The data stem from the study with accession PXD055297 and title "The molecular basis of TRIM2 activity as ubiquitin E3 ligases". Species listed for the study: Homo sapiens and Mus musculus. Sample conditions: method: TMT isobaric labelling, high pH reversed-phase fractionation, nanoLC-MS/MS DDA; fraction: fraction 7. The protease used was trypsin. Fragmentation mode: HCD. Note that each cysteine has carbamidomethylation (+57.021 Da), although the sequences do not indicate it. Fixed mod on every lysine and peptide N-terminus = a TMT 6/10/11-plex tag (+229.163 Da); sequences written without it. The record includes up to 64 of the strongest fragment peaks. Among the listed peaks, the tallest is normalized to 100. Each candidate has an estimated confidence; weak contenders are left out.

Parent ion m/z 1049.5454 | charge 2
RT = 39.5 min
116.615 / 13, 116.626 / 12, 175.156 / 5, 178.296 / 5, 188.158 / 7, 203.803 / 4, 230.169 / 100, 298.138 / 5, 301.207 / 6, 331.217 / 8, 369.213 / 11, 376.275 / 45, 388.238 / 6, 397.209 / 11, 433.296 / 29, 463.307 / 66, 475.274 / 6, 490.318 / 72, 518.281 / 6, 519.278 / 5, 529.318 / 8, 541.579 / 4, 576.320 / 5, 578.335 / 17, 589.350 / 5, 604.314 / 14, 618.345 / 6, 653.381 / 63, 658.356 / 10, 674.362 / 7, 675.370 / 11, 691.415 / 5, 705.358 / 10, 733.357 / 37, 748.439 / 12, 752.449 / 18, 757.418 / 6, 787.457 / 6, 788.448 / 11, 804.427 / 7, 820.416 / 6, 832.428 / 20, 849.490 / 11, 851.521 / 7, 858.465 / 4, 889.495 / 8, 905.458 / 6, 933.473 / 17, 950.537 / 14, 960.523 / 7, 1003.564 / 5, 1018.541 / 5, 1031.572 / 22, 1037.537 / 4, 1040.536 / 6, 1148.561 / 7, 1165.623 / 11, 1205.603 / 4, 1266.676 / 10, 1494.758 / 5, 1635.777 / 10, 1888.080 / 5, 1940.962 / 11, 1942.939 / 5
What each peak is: whole tag at 230.169; b1 at 331.217; y1 at 376.275; b2 at 388.238; y2 at 463.307; b3 at 475.274; a4 at 576.320; y3 at 578.335; b4 at 604.314; y11-H2O++ at 674.362; y4 at 691.415; a5 at 705.358; b5 at 733.357; y5 at 748.439; a6 at 804.427; b6 at 832.428; y6 at 849.490; b7 at 933.473; y7 at 950.537; parent-H2O++ at 1040.536; b9 at 1148.561; y9 at 1165.623; y10 at 1266.676; b14 at 1635.777
Candidate: TGSEEVTSQTTGIDSK
Confidence in the match: firm
Mass error: -3.8 ppm; Share of listed intensity explained: 50%; Protein's organism: Mus musculus; Observed mass: 2097.076 Da